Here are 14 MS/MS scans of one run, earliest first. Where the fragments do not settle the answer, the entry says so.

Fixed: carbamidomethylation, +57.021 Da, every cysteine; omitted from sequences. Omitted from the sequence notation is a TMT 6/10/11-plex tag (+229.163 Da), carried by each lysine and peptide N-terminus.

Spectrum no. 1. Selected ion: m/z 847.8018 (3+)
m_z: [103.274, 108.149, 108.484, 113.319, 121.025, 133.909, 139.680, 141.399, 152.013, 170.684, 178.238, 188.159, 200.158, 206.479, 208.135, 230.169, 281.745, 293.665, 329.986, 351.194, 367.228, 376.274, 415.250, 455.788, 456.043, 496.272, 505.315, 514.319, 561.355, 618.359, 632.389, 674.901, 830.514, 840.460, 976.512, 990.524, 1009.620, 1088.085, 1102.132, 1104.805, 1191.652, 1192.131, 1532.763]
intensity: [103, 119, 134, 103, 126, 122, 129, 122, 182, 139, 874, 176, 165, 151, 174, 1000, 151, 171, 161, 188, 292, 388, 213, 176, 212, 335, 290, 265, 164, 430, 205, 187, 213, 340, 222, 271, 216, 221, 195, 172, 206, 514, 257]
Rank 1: HEVGKPEISENTEAANK at M+1
Posterior probability: 98%
Fragment assignments: [(230.169, "whole tag"), (618.359, "b7++"), (376.274, "y1"), (496.272, "b2"), (367.228, "b1"), (505.315, "b5++"), (990.524, "b14++"), (1009.620, "b5"), (632.389, "y4"), (674.901, "b8++"), (561.355, "y3")]

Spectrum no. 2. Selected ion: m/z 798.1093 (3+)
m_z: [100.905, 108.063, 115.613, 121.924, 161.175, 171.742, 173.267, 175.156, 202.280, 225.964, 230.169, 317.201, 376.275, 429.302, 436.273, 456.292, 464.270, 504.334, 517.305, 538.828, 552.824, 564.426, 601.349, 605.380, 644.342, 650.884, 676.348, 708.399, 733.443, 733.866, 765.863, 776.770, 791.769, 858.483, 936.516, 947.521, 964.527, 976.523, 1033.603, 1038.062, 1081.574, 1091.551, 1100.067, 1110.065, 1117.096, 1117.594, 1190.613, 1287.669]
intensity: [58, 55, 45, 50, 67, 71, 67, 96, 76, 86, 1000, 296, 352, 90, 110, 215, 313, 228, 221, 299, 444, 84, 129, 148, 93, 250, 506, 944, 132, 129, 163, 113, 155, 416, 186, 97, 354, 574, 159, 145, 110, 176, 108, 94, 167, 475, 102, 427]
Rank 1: SFPDKAPVN[Deamidated]GGEQTQK at M+1
Posterior probability: 90%
Fragment assignments: [(230.169, "whole tag"), (708.399, "b9++"), (976.523, "y7"), (676.348, "b4"), (552.824, "b6++"), (1287.669, "y10"), (858.483, "y12++"), (964.527, "y14++"), (376.275, "y1"), (464.270, "b2"), (317.201, "b1"), (650.884, "b8++"), (504.334, "y2"), (517.305, "b5++"), (1091.551, "y8"), (1033.603, "b5"), (791.769, "precursor-H2O+++"), (605.380, "y3"), (1038.062, "y15++"), (733.443, "y4"), (601.349, "b7++"), (436.273, "a2"), (1190.613, "y9"), (644.342, "y10++"), (429.302, "int. KA")]

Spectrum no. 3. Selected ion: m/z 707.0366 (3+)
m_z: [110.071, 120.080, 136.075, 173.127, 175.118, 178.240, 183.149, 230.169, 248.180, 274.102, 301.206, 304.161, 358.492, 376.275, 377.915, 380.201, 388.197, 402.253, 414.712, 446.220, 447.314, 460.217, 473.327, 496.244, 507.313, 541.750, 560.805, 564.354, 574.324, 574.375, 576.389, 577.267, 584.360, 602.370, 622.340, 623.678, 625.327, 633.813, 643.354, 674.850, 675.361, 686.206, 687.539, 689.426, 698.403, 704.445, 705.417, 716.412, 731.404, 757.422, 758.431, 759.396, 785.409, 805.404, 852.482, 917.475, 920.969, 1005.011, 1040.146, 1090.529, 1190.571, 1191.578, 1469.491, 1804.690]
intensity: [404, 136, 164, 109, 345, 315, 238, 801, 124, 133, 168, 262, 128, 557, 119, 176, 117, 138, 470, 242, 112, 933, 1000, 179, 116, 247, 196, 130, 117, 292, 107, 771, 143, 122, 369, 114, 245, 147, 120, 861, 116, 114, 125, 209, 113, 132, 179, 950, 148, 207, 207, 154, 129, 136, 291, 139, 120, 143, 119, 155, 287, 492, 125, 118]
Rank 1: AYASHCYALFMTPK at M+1
Posterior probability: 99%
Fragment assignments: [(473.327, "y2"), (460.217, "b6++"), (230.169, "whole tag"), (577.267, "b8++"), (376.275, "y1"), (110.071, "Imm-H"), (622.340, "b4"), (574.375, "y3"), (852.482, "y5"), (541.750, "b7++"), (705.417, "y4"), (380.201, "b5++"), (301.206, "b1"), (136.075, "Imm-Y"), (759.396, "b5"), (731.404, "a5"), (633.813, "b9++"), (120.080, "Imm-F"), (507.313, "a3")]

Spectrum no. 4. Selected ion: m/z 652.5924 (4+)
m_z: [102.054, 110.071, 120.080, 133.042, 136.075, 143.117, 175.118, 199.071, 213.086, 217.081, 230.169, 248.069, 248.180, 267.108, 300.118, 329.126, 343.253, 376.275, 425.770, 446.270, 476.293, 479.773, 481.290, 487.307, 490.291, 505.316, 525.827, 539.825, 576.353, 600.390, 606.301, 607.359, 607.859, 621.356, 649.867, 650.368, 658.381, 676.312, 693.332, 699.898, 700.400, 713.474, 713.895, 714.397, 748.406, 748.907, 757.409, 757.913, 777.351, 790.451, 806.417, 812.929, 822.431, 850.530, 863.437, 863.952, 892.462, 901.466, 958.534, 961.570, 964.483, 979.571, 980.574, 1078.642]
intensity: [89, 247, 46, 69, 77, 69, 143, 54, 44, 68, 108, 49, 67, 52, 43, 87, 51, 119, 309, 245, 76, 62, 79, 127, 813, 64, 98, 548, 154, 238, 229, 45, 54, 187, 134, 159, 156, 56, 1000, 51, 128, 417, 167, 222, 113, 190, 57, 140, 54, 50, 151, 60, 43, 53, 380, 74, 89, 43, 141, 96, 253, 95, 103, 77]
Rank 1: TGVLLHEVYGQSETGISCGTLR at M+1
Posterior probability: 99%
Fragment assignments: [(693.332, "y6"), (490.291, "b7++"), (539.825, "b8++"), (713.474, "b5"), (863.437, "y8"), (425.770, "b6++"), (964.483, "y9"), (110.071, "Imm-H"), (446.270, "y4"), (600.390, "b4"), (606.301, "y5"), (714.397, "b11++ 13C"), (748.907, "b12-H2O++ 13C"), (621.356, "b9++"), (713.895, "b11++"), (650.368, "b10++ 13C"), (806.417, "y7"), (175.118, "y1"), (757.913, "b12++ 13C"), (649.867, "b10++"), (487.307, "b3"), (748.406, "b12-H2O++"), (230.169, "whole tag"), (980.574, "b7 13C"), (961.570, "b7-H2O"), (979.571, "b7"), (892.462, "b15-NH3++"), (102.054, "Imm-E"), (481.290, "b7-H2O++"), (1078.642, "b8"), (136.075, "Imm-Y"), (133.042, "Imm-C(cam)"), (217.081, "int. SE"), (812.929, "b13-H2O++"), (757.409, "b12++"), (676.312, "y6-NH3"), (199.071, "int. SE-H2O"), (850.530, "b6"), (267.108, "int. HE"), (248.069, "int. SC")]

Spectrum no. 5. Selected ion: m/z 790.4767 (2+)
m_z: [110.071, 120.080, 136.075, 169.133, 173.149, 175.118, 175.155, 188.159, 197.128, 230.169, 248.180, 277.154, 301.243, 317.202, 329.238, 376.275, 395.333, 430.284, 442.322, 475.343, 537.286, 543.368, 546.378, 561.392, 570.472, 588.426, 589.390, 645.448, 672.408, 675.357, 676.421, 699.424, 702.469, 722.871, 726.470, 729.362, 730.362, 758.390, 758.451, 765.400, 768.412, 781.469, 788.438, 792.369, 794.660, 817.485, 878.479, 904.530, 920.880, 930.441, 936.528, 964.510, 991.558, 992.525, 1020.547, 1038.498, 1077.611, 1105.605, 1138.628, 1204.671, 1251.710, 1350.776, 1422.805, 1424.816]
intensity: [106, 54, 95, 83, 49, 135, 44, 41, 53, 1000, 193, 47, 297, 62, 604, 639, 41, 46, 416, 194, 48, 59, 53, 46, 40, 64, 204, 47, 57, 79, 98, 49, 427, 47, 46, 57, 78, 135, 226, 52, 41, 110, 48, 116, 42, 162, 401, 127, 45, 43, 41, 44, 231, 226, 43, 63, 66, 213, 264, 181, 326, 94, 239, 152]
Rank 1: VLFSSN[Deamidated]GGIVK
Posterior probability: 99%
Fragment assignments: [(230.169, "whole tag"), (376.275, "y1"), (329.238, "b1"), (702.469, "y5"), (442.322, "b2"), (878.479, "b6"), (1251.710, "y10"), (301.243, "a1"), (1138.628, "y9"), (991.558, "y8"), (992.525, "b8"), (1105.605, "b9"), (589.390, "b3"), (475.343, "y2"), (1204.671, "b10"), (904.530, "y7"), (781.469, "precursor-H2O++"), (676.421, "b4"), (1077.611, "a9"), (588.426, "y3"), (120.080, "Imm-F"), (645.448, "y4"), (561.392, "a3")]

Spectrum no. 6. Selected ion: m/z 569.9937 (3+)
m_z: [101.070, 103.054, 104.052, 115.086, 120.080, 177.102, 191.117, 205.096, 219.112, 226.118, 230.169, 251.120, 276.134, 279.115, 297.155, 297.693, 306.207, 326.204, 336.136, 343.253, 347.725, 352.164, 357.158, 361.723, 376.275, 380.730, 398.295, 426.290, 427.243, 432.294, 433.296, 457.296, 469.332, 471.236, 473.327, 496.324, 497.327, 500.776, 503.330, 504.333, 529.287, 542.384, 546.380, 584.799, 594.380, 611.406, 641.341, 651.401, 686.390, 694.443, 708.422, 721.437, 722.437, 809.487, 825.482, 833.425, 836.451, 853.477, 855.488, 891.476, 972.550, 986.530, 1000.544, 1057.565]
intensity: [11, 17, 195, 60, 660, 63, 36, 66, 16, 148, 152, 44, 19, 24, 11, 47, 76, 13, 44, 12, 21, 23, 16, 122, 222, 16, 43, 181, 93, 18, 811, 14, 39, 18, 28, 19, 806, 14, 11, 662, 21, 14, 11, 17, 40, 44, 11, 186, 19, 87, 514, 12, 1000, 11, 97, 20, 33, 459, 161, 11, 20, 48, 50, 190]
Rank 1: PVAPQMFGFAGK
Posterior probability: 99%
Fragment assignments: [(722.437, "b5"), (433.296, "y2"), (497.327, "b3"), (504.333, "y3"), (120.080, "Imm-F"), (708.422, "y5"), (853.477, "b6"), (376.275, "y1"), (104.052, "Imm-M"), (1057.565, "b8"), (651.401, "y4"), (426.290, "b2"), (855.488, "y6"), (230.169, "whole tag"), (226.118, "int. PQ"), (825.482, "a6"), (694.443, "a5"), (205.096, "int. FG"), (177.102, "int. FG-CO"), (1000.544, "b7"), (986.530, "y7"), (251.120, "int. MF-CO"), (336.136, "int. MFG"), (398.295, "a2"), (594.380, "b4"), (469.332, "a3"), (191.117, "int. FA-CO"), (836.451, "b6-NH3"), (279.115, "int. MF"), (352.164, "int. FGF"), (972.550, "a7"), (276.134, "int. GFA"), (357.158, "int. PQM"), (219.112, "int. FA"), (326.204, "y4++"), (297.155, "int. APQ"), (101.070, "Imm-Q")]

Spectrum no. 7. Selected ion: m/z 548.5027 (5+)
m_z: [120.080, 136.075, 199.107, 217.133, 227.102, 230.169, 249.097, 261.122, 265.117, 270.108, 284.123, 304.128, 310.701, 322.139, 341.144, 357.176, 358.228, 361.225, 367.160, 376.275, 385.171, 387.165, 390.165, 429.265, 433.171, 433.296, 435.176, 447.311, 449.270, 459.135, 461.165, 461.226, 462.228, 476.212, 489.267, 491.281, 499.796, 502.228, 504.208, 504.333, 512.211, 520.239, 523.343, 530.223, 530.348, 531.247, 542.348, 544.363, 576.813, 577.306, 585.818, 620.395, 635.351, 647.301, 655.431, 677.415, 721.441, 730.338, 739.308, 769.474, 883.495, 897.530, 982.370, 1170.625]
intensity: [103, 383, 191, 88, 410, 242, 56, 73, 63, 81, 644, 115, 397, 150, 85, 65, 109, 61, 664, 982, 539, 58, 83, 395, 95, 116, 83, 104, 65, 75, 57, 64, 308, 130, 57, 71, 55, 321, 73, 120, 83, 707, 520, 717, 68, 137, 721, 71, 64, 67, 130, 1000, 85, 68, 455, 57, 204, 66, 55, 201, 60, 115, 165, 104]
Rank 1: QALLNQTGDVTPEGTYVTPFK at M+1
Posterior probability: 99%
Fragment assignments: [(620.395, "y3"), (376.275, "y1"), (542.348, "b3"), (284.123, "int. PEG"), (385.171, "int. TPEG"), (523.343, "y2"), (655.431, "b4"), (227.102, "int. PE"), (310.701, "y3++"), (429.265, "b2"), (136.075, "Imm-Y"), (230.169, "whole tag"), (721.441, "y4"), (769.474, "b5"), (199.107, "int. TP"), (322.139, "int. GTY"), (304.128, "int. GTY-H2O"), (897.530, "b6"), (358.228, "b1"), (1170.625, "b9"), (120.080, "Imm-F"), (647.301, "int. PEGTYV"), (265.117, "int. TY"), (361.225, "y4++")]

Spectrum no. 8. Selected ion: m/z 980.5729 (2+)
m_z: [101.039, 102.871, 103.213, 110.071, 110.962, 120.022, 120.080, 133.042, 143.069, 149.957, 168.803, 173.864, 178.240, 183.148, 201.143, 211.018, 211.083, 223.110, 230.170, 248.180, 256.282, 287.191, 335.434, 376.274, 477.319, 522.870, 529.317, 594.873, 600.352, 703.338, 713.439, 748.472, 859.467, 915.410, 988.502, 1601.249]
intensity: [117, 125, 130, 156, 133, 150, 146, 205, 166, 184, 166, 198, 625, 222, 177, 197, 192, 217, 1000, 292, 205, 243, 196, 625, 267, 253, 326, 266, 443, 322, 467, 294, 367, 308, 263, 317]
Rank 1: GLEAIAN[Deamidated]DVVSLATK
Posterior probability: 90%
Fragment assignments: [(230.170, "whole tag"), (376.274, "y1"), (713.439, "b5"), (600.352, "b4"), (529.317, "b3"), (748.472, "y5"), (477.319, "y2"), (287.191, "b1")]

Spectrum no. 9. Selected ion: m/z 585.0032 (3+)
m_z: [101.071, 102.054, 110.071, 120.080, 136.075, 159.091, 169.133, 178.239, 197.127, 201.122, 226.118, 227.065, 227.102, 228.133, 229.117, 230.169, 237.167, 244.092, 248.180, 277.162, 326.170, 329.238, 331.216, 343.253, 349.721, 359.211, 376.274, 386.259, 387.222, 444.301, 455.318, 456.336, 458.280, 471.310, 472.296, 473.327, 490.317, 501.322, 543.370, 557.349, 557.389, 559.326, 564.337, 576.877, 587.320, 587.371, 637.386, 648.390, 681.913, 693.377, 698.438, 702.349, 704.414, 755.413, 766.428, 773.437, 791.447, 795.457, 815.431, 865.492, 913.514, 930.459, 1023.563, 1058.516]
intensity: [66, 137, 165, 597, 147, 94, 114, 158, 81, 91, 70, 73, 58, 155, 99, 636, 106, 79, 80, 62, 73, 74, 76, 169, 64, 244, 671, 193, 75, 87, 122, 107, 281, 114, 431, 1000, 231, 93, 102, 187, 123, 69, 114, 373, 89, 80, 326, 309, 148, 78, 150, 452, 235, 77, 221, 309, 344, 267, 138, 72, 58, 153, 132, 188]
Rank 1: LGTFFLDAAN[Deamidated]PK
Posterior probability: 85%
Fragment assignments: [(473.327, "y2"), (376.274, "y1"), (230.169, "whole tag"), (120.080, "Imm-F"), (648.390, "b4"), (795.457, "b5"), (343.253, "b1"), (1023.563, "b7"), (455.318, "y2-H2O"), (237.167, "y2++"), (501.322, "b3")]

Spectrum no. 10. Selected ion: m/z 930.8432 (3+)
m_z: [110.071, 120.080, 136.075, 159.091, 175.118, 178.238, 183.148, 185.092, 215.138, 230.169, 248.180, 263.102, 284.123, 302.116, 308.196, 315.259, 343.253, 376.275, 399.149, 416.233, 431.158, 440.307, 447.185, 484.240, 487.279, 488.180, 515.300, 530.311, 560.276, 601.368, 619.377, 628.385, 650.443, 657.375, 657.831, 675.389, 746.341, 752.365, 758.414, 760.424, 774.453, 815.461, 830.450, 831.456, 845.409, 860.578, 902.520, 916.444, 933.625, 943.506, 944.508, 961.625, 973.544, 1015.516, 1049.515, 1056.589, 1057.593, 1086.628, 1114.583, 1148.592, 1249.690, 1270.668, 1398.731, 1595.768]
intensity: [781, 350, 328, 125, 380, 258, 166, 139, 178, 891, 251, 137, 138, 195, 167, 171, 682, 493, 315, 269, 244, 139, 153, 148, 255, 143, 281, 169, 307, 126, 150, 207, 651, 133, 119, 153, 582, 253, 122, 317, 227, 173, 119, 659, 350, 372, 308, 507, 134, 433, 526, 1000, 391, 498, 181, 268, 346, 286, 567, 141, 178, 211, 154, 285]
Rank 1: LPPLPLTPGM[Oxidation]EGAGVVVAVGEGVNDR at M+1
Posterior probability: 70%
Other contenders: LPPLPLTP[Oxidation]GMEGAGVVVAVGEGVNDR at M+1 - 30%
Fragment assignments (top candidate): [(961.625, "b7"), (230.169, "whole tag"), (343.253, "b1"), (650.443, "b4"), (746.341, "y7"), (1114.583, "y11"), (916.444, "y9"), (1015.516, "y10"), (175.118, "y1"), (860.578, "b6"), (845.409, "y8"), (560.276, "y5"), (431.158, "int. PGM[Oxidation]E"), (1270.668, "y13"), (302.116, "int. PGM[Oxidation]"), (315.259, "a1"), (308.196, "int. PPL"), (1398.731, "y15"), (619.377, "int. PPLPLT"), (488.180, "int. PGM[Oxidation]EG"), (440.307, "b2"), (933.625, "a7")]

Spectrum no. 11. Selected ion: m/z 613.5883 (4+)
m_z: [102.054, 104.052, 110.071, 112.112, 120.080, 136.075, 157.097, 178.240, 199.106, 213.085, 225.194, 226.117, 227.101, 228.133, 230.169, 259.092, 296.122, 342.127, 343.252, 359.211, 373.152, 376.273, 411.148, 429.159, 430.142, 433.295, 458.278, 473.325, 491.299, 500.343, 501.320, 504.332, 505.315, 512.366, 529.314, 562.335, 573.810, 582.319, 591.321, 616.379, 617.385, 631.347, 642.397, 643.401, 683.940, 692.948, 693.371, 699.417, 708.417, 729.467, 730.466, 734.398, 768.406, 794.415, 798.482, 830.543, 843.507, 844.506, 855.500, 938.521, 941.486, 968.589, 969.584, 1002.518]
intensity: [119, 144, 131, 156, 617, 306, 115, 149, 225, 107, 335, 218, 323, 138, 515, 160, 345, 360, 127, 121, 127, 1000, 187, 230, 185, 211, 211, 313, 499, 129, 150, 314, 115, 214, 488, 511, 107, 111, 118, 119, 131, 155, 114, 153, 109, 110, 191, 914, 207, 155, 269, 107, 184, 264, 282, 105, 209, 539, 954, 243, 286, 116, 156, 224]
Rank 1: EVALGVGIPEDSIFTMADK at M+1
Posterior probability: 99%
Fragment assignments: [(376.273, "y1"), (855.500, "b7"), (699.417, "b5"), (120.080, "Imm-F"), (230.169, "whole tag"), (562.335, "y3"), (491.299, "y2"), (529.314, "b3"), (342.127, "int. PED"), (227.101, "int. PE"), (941.486, "y6"), (798.482, "b6"), (794.415, "y5"), (429.159, "int. PEDS"), (199.106, "int. PE-CO"), (458.278, "b2"), (693.371, "y4"), (969.584, "b8 13C"), (643.401, "b4 13C"), (501.320, "a3"), (104.052, "Imm-M"), (359.211, "b1"), (102.054, "Imm-E"), (968.589, "b8"), (157.097, "int. GV"), (642.397, "b4")]

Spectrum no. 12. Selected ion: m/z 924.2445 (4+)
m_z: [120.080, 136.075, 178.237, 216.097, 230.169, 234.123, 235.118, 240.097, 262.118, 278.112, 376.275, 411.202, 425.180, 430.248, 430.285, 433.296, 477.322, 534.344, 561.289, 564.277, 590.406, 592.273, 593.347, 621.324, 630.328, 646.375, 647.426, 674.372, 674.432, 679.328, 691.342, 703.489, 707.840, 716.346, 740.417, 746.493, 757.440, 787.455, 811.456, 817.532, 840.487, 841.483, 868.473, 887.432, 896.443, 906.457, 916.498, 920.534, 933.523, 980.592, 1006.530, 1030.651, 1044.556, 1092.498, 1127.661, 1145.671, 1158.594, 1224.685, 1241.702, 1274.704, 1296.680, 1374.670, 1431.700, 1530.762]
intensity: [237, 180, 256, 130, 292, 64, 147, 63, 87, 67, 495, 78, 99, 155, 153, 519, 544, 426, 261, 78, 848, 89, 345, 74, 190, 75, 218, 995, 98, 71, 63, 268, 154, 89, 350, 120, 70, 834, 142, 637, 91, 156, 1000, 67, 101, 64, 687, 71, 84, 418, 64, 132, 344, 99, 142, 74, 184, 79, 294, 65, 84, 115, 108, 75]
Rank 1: SIYFQPPSFYVSAQDLPHIEN[Deamidated]GGVAVLTGK
Posterior probability: 98%
Fragment assignments: [(868.473, "b5"), (817.532, "y6"), (433.296, "y2"), (376.275, "y1"), (534.344, "y3"), (740.417, "b4"), (593.347, "b3"), (230.169, "whole tag"), (120.080, "Imm-F"), (647.426, "y4"), (136.075, "Imm-Y"), (430.285, "b2"), (235.118, "int. PH"), (811.456, "y14++"), (1127.661, "y10-H2O"), (1030.651, "y9"), (746.493, "y5"), (592.273, "int. PPSFY"), (1296.680, "b9"), (1145.671, "y10"), (1274.704, "y11"), (691.342, "int. PPSFYV")]

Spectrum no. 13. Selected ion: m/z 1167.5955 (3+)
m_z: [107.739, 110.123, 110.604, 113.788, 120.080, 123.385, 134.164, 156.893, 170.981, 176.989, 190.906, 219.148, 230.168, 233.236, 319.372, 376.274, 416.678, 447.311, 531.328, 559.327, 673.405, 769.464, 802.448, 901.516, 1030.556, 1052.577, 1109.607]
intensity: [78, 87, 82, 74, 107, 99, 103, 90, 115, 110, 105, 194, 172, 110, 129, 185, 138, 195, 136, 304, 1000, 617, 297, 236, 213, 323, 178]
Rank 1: SLEPLPAN[Deamidated]GPDFGALGEEAEFVEVEPEAK
Posterior probability: 90%
Fragment assignments: [(673.405, "y4"), (769.464, "b5"), (1052.577, "b8"), (559.327, "b3"), (802.448, "y5"), (901.516, "y6"), (1030.556, "y7"), (447.311, "y2"), (376.274, "y1"), (1109.607, "b9"), (230.168, "whole tag"), (531.328, "a3"), (120.080, "Imm-F")]

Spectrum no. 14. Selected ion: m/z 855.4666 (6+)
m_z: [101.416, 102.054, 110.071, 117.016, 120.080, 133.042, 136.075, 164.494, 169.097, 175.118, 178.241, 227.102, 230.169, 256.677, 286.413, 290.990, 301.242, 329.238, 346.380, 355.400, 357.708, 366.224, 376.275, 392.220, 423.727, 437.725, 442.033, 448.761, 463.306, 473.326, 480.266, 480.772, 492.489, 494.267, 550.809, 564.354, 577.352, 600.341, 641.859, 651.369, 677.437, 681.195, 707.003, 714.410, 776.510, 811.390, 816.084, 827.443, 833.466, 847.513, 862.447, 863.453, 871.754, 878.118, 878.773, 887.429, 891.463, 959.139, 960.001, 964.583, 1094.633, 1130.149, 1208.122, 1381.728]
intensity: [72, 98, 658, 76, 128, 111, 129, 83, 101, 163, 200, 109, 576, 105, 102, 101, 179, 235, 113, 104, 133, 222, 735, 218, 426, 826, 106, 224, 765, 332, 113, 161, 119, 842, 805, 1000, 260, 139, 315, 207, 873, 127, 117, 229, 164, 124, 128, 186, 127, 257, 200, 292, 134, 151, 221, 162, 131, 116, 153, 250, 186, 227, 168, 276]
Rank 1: FLSHCLLVTLACHHPAEFTPAVHASLDKFFSAVSTVLTSK at M+1
Posterior probability: 90%
Fragment assignments: [(564.354, "y3"), (677.437, "y4"), (494.267, "b6++"), (437.725, "b5++"), (550.809, "b7++"), (463.306, "y2"), (376.275, "y1"), (110.071, "Imm-H"), (230.169, "whole tag"), (641.859, "b9-H2O++"), (577.352, "b3"), (964.583, "y7"), (714.410, "b4"), (1130.149, "y17++"), (1094.633, "y16++"), (776.510, "y5"), (960.001, "b14++"), (878.118, "b21+++"), (600.341, "b8++"), (357.708, "b4++"), (891.463, "b13++"), (120.080, "Imm-F"), (133.042, "Imm-C(cam)"), (169.097, "int. PA"), (102.054, "Imm-E")]

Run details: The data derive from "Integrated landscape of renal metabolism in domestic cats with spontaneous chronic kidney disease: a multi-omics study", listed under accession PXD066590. The sample was obtained from Felis catus. Tissue bead-beaten in RIPA, spiked with beta-lactoglobulin, reduced, alkylated, acetone precipitated, trypsin/Lys-C digested, TMT 6-plex labelled, pooled, RP and SCX cleaned; nanoLC-MS/MS on Orbitrap Fusion Lumos, three injections per TMT set. Conditions of this sample: material: kidney cortex. The peptides result from digestion with trypsin. Acquisition was done on Orbitrap Fusion Lumos.